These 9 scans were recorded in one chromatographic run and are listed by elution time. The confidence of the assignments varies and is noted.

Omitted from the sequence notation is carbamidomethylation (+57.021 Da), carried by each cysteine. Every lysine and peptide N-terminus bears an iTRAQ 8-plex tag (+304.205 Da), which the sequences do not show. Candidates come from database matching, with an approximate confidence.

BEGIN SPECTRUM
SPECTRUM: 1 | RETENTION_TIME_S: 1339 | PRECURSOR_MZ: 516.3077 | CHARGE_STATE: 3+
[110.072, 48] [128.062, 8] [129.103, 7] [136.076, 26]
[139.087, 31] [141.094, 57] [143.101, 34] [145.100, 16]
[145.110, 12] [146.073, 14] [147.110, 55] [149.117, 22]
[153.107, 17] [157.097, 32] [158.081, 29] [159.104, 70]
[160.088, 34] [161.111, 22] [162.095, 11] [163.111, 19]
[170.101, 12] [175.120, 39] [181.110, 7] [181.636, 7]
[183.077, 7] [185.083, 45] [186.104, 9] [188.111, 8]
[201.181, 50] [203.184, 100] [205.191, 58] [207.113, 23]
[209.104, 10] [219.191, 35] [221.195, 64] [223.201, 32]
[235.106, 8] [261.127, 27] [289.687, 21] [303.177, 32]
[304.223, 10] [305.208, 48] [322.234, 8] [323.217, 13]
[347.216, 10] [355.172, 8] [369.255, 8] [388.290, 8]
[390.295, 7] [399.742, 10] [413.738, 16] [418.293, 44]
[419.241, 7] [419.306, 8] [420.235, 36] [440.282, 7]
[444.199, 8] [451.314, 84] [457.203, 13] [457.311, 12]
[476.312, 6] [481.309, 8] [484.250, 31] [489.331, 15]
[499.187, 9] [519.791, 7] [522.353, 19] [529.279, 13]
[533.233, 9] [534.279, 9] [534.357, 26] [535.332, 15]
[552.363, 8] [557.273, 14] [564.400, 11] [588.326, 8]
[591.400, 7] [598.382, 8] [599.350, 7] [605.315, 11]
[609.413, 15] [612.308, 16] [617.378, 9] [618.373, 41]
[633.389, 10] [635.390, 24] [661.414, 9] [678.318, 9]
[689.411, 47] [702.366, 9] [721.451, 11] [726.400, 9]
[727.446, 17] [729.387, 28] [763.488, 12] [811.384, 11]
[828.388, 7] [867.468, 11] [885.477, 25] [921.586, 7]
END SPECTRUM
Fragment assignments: 451.314 y1 +K, 522.353 y2 +A, 721.451 y4 +AQ, 418.293 b1 +L, 489.331 b2 +A, 618.373 b3 +E, 689.411 b4 +A, 413.738 b5++ +H, 633.389 y3-NH3, 390.295 a1, 661.414 a4, 110.072 imm. H
Possible identities:
  LAEAHAQAK (99%)
Cleavages seen: 7 of 8
Peptide ends: one end was not made by the enzyme

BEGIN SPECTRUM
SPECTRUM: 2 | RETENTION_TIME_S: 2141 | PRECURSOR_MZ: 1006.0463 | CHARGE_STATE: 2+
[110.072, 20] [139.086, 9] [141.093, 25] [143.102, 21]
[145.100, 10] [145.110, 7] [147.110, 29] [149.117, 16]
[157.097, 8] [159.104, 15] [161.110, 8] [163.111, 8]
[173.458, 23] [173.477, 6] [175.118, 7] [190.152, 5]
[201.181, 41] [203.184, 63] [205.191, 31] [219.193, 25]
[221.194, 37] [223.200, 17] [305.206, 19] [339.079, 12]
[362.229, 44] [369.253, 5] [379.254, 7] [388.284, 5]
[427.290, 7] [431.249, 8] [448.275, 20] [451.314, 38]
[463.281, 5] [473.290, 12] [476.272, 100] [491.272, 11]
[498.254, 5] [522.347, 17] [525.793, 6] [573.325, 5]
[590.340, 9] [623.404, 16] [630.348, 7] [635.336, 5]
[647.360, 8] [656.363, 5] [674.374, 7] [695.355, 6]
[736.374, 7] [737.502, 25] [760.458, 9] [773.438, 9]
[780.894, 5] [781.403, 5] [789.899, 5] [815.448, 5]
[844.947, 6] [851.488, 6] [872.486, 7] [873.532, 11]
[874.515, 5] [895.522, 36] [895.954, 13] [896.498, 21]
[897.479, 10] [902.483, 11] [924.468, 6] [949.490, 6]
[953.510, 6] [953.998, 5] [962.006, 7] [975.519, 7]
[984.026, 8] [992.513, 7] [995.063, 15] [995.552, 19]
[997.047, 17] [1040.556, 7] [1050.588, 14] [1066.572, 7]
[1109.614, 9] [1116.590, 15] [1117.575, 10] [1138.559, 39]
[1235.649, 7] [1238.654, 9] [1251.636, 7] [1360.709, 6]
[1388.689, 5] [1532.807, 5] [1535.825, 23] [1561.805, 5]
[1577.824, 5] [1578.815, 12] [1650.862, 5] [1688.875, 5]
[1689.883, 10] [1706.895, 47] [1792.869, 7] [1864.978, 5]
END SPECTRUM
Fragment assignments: 451.314 y1 +K, 522.347 y2 +A, 623.404 y3 +T, 760.458 y4 +H, 873.532 y5 +L, 1109.614 y7 +VD[Cation:Na], 1238.654 y8 +E, 1535.825 y11 +PTV, 362.229 b1 +G, 476.272 b2 +N, 573.325 b3 +P, 674.374 b4 +T, 773.438 b5 +V, 902.483 b6 +E, 1138.559 b8 +VD[Cation:Na], 1251.636 b9 +L, 1388.689 b10 +H, 780.894 b12++ +TA, 656.363 b4-H2O, 736.374 b11-H2O++, 448.275 a2, 1360.709 a10, 997.047 precursor-H2O++, 110.072 imm. H, 781.403 b12++ isotope
Possible identities:
  GNPTVEVDLHTAK with a sodium ion in place of a proton (+21.982 Da) (unlocalised) (90%)

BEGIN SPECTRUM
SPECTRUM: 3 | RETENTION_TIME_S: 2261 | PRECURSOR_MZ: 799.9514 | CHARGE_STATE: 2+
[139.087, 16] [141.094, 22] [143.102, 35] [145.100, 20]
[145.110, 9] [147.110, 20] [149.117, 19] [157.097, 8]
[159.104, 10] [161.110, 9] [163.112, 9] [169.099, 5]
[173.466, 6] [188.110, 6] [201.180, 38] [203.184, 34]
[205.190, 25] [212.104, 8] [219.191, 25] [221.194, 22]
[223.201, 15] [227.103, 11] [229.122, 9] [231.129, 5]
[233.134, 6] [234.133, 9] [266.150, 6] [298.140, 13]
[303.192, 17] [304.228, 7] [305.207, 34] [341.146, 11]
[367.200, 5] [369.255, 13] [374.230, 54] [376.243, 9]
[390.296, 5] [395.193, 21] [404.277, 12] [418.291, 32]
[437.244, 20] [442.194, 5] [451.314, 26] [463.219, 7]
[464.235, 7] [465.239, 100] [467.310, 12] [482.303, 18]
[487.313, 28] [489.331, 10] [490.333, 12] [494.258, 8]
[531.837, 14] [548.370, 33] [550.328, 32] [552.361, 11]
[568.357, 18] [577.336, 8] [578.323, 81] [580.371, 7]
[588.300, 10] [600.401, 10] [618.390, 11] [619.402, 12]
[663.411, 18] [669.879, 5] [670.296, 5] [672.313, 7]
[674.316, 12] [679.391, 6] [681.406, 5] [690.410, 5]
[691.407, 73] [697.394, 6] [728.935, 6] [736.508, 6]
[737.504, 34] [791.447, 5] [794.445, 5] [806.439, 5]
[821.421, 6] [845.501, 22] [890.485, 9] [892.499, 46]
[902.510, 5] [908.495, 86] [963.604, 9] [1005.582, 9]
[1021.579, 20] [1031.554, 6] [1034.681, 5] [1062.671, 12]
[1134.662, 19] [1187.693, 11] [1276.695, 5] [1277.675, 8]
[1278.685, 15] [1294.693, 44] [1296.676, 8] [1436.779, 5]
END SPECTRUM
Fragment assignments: none
Possible identities: none found

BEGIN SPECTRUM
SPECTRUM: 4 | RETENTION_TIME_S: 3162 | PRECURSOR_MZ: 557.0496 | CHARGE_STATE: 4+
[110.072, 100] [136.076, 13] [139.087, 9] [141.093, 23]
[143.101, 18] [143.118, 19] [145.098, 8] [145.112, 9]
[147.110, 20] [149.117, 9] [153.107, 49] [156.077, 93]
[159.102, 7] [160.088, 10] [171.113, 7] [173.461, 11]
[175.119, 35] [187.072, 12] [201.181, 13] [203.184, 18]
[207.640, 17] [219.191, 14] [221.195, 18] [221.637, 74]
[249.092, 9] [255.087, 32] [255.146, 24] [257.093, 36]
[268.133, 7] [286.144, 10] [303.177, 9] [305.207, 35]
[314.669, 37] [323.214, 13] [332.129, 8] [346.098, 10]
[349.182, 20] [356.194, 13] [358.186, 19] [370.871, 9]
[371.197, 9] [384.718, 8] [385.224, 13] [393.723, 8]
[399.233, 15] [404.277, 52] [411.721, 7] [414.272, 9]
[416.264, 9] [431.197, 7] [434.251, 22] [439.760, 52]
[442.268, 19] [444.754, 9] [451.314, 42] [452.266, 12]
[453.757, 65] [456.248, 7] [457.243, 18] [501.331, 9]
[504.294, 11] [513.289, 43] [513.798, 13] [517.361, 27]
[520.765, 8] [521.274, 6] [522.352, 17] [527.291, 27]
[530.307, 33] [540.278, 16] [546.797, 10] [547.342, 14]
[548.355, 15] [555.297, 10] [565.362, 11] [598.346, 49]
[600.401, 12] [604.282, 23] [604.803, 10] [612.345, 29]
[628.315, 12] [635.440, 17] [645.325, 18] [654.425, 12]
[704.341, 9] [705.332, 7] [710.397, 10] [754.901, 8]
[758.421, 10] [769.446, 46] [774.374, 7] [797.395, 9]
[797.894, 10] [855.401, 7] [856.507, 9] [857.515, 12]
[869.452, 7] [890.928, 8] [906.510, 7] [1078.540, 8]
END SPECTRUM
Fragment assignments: 156.077 y1 +H, 255.146 y2 +V, 356.194 y3 +T, 457.243 y4 +T, 604.282 y5 +M[Oxidation], 774.374 y7 +GL, 404.277 b1 +V, 517.361 b2 +I, 654.425 b3 +H, 769.446 b4 +D, 385.224 b4++, 906.510 b5 +H, 453.757 b5++, 527.291 b6++ +F, 370.871 b7+++ +G, 612.345 b8++ +I, 754.901 b11++ +VEG, 540.278 y5-CH4SO, 444.754 b5-H2O++, 546.797 b7-H2O++, 110.072 imm. H
Possible identities:
  VIHDHFGIVEGLM[Oxidation]TTVH (99%)
Cleavages seen: 15 of 16
Peptide ends: one end was not made by the enzyme

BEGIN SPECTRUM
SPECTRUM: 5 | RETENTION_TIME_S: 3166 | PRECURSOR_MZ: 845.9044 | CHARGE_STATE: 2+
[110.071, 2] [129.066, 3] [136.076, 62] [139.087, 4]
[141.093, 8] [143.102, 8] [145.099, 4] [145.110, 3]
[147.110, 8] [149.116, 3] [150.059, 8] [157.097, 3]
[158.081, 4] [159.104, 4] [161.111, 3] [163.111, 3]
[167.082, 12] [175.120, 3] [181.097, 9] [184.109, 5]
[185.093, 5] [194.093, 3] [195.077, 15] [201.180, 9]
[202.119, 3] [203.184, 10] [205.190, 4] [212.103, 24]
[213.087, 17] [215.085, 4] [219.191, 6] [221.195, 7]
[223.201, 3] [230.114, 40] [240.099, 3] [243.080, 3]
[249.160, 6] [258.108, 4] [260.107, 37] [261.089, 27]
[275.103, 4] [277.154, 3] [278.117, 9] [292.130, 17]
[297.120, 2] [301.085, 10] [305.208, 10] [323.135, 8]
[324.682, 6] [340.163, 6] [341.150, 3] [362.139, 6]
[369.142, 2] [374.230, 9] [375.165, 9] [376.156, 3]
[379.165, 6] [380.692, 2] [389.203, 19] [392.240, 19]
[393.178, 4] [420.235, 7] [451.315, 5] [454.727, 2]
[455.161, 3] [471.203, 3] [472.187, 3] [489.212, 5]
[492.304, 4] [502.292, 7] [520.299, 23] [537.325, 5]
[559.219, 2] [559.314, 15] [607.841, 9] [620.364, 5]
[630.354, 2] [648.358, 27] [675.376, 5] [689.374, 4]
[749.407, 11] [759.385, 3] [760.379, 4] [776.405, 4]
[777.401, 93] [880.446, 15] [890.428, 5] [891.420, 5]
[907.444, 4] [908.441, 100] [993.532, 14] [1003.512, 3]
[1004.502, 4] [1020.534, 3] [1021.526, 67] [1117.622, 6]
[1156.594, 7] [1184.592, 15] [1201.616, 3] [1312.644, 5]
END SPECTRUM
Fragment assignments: 150.059 y1 +M, 278.117 y2 +Q, 379.165 y3 +T, 392.240 b1 +S, 520.299 b2 +Q, 648.358 b3 +Q, 777.401 b4 +E, 908.441 b5 +M, 1021.526 b6 +L, 1184.592 b7 +Y, 1312.644 b8 +Q, 260.107 y2-H2O, 261.089 y2-NH3, 362.139 y3-NH3, 489.212 y4-H2O, 502.292 b2-H2O, 630.354 b3-H2O, 759.385 b4-H2O, 760.379 b4-NH3, 890.428 b5-H2O, 891.420 b5-NH3, 1003.512 b6-H2O, 1004.502 b6-NH3, 492.304 a2, 620.364 a3, 749.407 a4, 880.446 a5, 993.532 a6, 1156.594 a7, 202.119 int(QT-CO), 212.103 int(QT-H2O), 230.114 int(QT), 240.099 int(QE-H2O), 249.160 int(LY-CO), 258.108 int(QE), 277.154 int(LY), 292.130 int(YQ), 375.165 int(YQT-H2O), 393.178 int(YQT), 136.076 imm. Y
Possible identities:
  SQQEMLYQTQM (99%)
Cleavages seen: 10 of 10
Peptide ends: one end was not made by the enzyme

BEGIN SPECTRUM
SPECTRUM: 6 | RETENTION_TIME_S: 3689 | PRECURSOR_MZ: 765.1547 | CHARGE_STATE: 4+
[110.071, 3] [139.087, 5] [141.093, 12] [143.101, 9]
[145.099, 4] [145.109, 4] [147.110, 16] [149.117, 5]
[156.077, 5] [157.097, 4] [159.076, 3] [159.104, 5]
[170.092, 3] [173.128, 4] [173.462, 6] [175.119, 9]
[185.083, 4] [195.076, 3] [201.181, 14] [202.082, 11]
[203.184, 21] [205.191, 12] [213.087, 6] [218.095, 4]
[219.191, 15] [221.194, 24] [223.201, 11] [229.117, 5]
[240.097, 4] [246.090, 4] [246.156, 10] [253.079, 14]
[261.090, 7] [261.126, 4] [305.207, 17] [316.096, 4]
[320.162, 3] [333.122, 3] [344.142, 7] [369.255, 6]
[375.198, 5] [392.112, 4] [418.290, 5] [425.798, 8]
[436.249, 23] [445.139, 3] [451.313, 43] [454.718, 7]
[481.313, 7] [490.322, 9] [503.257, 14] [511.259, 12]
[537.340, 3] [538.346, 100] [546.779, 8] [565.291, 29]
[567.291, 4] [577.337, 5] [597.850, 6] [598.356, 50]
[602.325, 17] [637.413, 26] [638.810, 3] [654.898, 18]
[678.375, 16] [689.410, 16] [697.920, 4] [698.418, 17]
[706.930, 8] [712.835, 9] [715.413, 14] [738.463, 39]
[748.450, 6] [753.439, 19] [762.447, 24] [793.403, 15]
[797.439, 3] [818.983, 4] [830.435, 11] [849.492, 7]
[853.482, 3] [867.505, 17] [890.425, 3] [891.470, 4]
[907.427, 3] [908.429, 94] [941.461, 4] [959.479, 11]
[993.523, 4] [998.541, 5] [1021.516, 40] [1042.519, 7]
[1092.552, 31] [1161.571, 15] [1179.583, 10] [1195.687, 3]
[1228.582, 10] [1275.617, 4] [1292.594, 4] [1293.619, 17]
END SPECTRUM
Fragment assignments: 175.119 y1 +R, 246.156 y2 +A, 375.198 y3 +E, 503.257 y4 +Q, 602.325 y5 +V, 715.413 y6 +I, 830.435 y7 +D, 959.479 y8 +E, 369.255 b1++ +K, 425.798 b2++ +L, 490.322 b3++ +E, 598.356 b5++ +TD, 654.898 b6++ +I, 698.418 b7++ +S, 762.447 b8++ +Q, 818.983 b9++ +I, 941.461 y8-H2O, 1042.519 y9-CH4SO, 1228.582 y11-CH4SO, 481.313 b3-H2O++, 689.410 b7-H2O++, 753.439 b8-H2O++, 392.112 int(M[Oxidation]ED)
Possible identities:
  KLETDISQIQGEM[Oxidation]EDIVQEAR with an M+1 precursor (98%)
Cleavages seen: 16 of 20

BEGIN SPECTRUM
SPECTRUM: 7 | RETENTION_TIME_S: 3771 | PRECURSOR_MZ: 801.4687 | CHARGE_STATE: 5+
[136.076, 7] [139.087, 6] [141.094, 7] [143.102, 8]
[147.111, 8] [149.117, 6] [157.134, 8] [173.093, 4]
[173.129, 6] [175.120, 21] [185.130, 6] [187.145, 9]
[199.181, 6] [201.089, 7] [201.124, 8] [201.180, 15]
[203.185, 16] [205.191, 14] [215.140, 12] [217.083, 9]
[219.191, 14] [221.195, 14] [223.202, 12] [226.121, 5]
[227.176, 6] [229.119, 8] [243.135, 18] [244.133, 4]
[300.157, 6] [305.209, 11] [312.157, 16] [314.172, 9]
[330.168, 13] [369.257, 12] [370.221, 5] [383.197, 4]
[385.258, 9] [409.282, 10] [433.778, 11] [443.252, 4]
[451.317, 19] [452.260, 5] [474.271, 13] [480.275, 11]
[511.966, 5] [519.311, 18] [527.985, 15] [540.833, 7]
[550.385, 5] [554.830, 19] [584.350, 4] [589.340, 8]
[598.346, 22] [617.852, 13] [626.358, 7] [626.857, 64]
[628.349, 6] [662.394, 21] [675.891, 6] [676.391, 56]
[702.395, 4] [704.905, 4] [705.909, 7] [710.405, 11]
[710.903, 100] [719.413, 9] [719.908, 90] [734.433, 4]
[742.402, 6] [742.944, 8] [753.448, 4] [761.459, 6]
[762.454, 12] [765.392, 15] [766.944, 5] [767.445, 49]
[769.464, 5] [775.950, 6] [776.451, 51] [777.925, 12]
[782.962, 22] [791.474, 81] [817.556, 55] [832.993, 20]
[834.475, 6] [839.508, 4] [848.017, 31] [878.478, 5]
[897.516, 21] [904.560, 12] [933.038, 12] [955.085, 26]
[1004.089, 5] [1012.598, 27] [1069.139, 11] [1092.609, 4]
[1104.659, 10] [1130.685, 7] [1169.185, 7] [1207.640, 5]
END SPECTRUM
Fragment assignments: 175.120 y1 +R, 385.258 y3 +PL, 817.556 y4 +K, 409.282 y4++, 1130.685 y7 +PTD, 742.944 y10++ +PTR, 791.474 y11++ +P, 527.985 y11+++, 848.017 y12++ +L, 904.560 y13++ +I, 955.085 y14++ +T, 1012.598 y15++ +D, 1069.139 y16++ +L, 1104.659 y17++ +A, 1169.185 y18++ +E, 369.257 b1++ +K, 433.778 b2++ +E, 519.311 b4++ +GN, 554.830 b5++ +A, 598.346 b6++ +S, 626.857 b7++ +G, 676.391 b8++ +V, 719.908 b9++ +S, 776.451 b10++ +L, 832.993 b11++ +L, 897.516 b12++ +E, 933.038 b13++ +A, 734.433 y10-NH3++, 782.962 y11-NH3++, 839.508 y12-NH3++, 1004.089 y15-NH3++, 589.340 b6-H2O++, 617.852 b7-H2O++, 710.903 b9-H2O++, 767.445 b10-H2O++, 157.134 int(AL-CO), 173.093 int(EA-CO), 173.129 int(SL-CO), 185.130 int(AL), 187.145 int(TI-CO), 199.181 int(LL-CO), 201.089 int(EA), 201.124 int(SL), 215.140 int(TI), 217.083 int(DT), 227.176 int(LL), 229.119 int(LD), 243.135 int(LE), 300.157 int(ALD), 312.157 int(LDT-H2O), 314.172 int(LEA), 330.168 int(LDT), 443.252 int(SLLE), 452.260 int(PPTR)
Possible identities:
  KEGNASGVSLLEALDTILPPTRPTDKPLR with an M+2 precursor (99%)
Cleavages seen: 22 of 28

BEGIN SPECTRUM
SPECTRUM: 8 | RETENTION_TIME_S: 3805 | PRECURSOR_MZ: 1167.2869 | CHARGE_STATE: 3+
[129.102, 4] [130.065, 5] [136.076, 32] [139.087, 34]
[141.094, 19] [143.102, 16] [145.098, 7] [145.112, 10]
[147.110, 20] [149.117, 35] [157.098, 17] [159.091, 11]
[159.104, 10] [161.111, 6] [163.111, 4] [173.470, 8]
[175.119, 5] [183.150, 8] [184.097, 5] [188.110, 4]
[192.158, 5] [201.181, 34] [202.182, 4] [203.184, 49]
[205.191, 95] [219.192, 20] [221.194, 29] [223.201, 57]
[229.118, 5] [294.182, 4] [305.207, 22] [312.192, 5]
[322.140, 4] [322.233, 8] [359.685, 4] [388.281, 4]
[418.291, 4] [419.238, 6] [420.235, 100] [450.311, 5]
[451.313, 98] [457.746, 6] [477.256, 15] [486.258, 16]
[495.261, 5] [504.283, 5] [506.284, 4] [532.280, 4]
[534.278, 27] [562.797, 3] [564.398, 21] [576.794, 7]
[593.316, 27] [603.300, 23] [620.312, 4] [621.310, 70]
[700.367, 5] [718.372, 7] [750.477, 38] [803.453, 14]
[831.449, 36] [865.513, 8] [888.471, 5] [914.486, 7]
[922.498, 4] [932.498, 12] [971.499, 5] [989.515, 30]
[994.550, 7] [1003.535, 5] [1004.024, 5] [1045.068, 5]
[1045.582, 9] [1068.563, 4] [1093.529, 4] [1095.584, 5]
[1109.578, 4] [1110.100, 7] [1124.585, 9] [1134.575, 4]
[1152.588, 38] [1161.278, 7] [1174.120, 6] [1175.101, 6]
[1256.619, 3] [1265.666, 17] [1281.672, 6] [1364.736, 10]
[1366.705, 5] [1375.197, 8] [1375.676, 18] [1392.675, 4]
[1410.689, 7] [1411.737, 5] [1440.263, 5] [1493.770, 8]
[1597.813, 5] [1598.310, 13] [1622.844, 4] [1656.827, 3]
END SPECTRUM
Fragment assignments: 451.313 y1 +K, 564.398 y2 +I, 750.477 y3 +W, 865.513 y4 +D, 994.550 y5 +E, 1095.584 y6 +T, 1281.672 y8 +EG, 1410.689 y9 +E, 1003.535 y11++ +YK, 420.235 b1 +D, 477.256 b2 +G, 534.278 b3 +G, 621.310 b4 +S, 718.372 b5 +P, 831.449 b6 +I, 932.498 b7 +T, 989.515 b8 +G, 1152.588 b9 +Y, 1265.666 b10 +L, 1364.736 b11 +V, 1493.770 b12 +E, 1656.827 b13 +Y, 1045.068 b14++ +K, 1109.578 b15++ +E, 1174.120 b16++ +E, 1375.197 b20++, 1392.675 y9-H2O, 603.300 b4-H2O, 700.367 b5-H2O, 914.486 b7-H2O, 971.499 b8-H2O, 1134.575 b9-H2O, 506.284 a3, 593.316 a4, 803.453 a6, 1124.585 a9, 1161.278 precursor-NH3+++, 229.118 int(VE), 294.182 int(PIT-H2O), 312.192 int(PIT), 322.140 int(TGY), 136.076 imm. Y, 159.091 imm. W
Possible identities:
  DGGSPITGYLVEYKEEGTEDWIK with an M+1 precursor (99%)
Cleavages seen: 22 of 22

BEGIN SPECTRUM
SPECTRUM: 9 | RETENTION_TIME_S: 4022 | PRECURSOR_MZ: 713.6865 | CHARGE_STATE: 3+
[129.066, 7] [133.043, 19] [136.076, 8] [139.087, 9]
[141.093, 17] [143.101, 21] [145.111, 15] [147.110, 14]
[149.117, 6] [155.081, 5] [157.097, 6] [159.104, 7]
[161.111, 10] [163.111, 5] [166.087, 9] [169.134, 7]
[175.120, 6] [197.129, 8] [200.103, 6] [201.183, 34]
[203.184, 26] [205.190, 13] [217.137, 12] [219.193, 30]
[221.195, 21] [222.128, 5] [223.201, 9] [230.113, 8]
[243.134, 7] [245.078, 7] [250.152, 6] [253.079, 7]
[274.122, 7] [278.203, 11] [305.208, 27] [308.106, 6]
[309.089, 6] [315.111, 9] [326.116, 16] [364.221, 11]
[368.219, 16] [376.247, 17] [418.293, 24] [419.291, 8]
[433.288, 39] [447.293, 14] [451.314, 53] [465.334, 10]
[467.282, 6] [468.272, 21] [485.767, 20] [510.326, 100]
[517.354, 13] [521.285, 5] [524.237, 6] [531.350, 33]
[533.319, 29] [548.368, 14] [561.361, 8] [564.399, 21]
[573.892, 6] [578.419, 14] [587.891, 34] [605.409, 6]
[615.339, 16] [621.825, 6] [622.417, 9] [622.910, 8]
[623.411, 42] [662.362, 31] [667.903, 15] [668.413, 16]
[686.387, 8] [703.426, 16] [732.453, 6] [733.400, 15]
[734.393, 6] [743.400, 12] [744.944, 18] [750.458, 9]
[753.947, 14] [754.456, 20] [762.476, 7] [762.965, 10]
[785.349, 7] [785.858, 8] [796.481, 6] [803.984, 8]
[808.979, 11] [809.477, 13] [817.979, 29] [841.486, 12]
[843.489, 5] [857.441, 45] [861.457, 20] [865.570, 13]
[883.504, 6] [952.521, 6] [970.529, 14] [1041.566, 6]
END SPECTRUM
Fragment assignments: 166.087 y1 +F, 326.116 y2 +C, 468.272 b1 +Y, 615.339 b2 +F, 686.387 b3 +A, 743.400 b4 +G, 857.441 b5 +N, 970.529 b6 +L, 1041.566 b7 +A, 308.106 y2-H2O, 952.521 b6-H2O, 133.043 imm. C(cam), 136.076 imm. Y
Possible identities:
  YFAGNLASGGAAGATSLCF (90%)
Cleavages seen: 9 of 18
Peptide ends: one end was not made by the enzyme

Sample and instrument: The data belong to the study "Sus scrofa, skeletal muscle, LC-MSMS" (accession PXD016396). The sample comes from Sus scrofa domesticus. Experimental condition: run type: fraction series; strain: Duroc x Landrace x Large White crossbred; material: longissimus dorsi skeletal muscle; multiplexed diets: control (1.31% lysine), lysine deficiency (0.83% lysine), lysine rescue, pooled reference; fraction: 10. The enzyme used for digestion was trypsin. Tandem mass spectra were obtained on Orbitrap Fusion by means of HCD fragmentation.